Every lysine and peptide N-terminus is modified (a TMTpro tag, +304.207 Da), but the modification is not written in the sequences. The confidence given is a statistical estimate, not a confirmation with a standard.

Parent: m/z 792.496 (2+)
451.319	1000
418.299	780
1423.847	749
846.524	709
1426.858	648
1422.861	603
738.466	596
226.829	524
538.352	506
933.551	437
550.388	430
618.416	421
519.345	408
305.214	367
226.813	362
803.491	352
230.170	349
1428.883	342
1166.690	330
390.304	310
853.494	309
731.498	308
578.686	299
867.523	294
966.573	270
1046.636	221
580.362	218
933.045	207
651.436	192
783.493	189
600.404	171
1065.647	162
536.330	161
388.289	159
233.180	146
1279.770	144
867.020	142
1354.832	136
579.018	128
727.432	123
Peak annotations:
451.32  y1
418.30  b1
846.52  b5
738.47  y4
538.35  y2
933.55  b6
618.42  b3
519.35  b2
305.21  whole tag
1166.69  y8
390.30  a1
853.49  y5
731.50  b4
966.57  y6
1046.64  b7
651.44  y3
783.49  prec-H2O++
600.40  b3-H2O
1065.65  y7
Suggested sequence: LTVLDSLSK, probability 99%
Modifications: only the fixed ones
Molecular formula: C59[13C]14H128N12[15N]4O21
Backbone bonds with an ion: 8 of 8
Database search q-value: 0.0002
Measured neutral mass: 1582.977 Da
Residues whose order the peaks leave open: none

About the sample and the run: The digest was prepared with trypsin. Tandem mass spectra were obtained on Orbitrap Fusion Lumos.